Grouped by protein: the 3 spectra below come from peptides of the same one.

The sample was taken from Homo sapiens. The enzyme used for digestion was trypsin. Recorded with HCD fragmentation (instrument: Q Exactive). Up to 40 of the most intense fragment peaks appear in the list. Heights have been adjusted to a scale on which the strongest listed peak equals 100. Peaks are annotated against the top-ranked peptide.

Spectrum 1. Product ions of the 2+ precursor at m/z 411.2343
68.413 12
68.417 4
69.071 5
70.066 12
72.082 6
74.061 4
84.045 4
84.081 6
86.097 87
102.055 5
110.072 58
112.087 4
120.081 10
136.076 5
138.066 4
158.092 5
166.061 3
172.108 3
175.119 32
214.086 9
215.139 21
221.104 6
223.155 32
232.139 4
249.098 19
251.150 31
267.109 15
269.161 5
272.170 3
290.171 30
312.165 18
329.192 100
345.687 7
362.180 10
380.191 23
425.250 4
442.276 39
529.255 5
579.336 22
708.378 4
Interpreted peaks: 175.119 = y1 +R, 232.139 = y2 +G, 329.192 = y3 +P, 442.276 = y4 +L, 579.336 = y5 +H, 290.171 = y5^2+, 708.378 = y6 +E, 380.191 = b3 +IEH, 158.092 = y1-17, 312.165 = y3-17, 425.250 = y4-17, 345.687 = y6-18^2+, 362.180 = b3-18, 215.139 = a2, 223.155 = int. HL-28, 249.098 = int. EH-18, 251.150 = int. HL, 267.109 = int. EH, 70.066 = imm. P, 84.045 = imm. E-18, 86.097 = imm. L/I, 102.055 = imm. E, 110.072 = imm. H, 112.087 = imm. R-17
Match: IEHLPGR
Reliability: 0.99

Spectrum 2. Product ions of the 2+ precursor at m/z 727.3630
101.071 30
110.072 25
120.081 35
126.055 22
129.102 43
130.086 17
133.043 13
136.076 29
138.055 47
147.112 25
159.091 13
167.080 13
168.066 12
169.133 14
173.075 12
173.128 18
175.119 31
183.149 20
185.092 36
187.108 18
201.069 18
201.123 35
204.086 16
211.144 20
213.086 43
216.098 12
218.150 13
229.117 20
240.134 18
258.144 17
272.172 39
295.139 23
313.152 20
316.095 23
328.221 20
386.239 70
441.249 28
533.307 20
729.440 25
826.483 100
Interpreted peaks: 147.112 = y1 +K, 218.150 = y2 +A, 386.239 = y4 +PA, 533.307 = y5 +F, 826.483 = y8 +PPV, 213.086 = b2 +DP, 316.095 = b3 +C, 129.102 = y1-18, 130.086 = y1-17, 201.123 = y2-17, 185.092 = a2, 173.075 = int. PC-28, 201.069 = int. PC, 216.098 = int. SQ, 240.134 = int. PAA, 295.139 = int. PSQ-18, 313.152 = int. PSQ, 441.249 = int. PPVF, 101.071 = imm. Q, 120.081 = imm. F
Match: DPCPSQPPVFPAAK
Reliability: 0.99

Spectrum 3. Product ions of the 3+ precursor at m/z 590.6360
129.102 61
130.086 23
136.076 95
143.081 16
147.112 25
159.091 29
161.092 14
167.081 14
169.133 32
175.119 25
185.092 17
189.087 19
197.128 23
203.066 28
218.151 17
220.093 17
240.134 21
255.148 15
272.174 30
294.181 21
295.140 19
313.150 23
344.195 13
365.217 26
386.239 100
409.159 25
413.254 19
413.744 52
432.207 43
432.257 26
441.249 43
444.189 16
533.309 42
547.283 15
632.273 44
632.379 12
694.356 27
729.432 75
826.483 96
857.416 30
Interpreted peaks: 147.112 = y1 +K, 218.151 = y2 +A, 386.239 = y4 +PA, 533.309 = y5 +F, 632.379 = y6 +V, 729.432 = y7 +P, 365.217 = y7^2+, 826.483 = y8 +P, 413.744 = y8^2+, 189.087 = b2 +ST, 432.207 = b4 +KD, 632.273 = b6 +PC, 129.102 = y1-18, 130.086 = y1-17, 161.092 = a2, 143.081 = int. AA, 167.081 = int. PS-18, 169.133 = int. PV-28, 185.092 = int. PS, 197.128 = int. PV, 240.134 = int. PAA, 294.181 = int. PPV, 295.140 = int. PSQ-18, 313.150 = int. PSQ, 344.195 = int. PVF, 441.249 = int. PPVF, 444.189 = int. KDPC
Match: STKDPCPSQPPVFPAAK
Reliability: 0.99

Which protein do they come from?
Interleukin-18-binding protein (IL18BP, O95998).

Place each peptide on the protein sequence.
STKDPCPSQPPVFPAAK (46-62), DPCPSQPPVFPAAK (49-62), IEHLPGR (107-113).

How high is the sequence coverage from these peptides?
The peptides include 24 of the 194 residues of the protein (12%).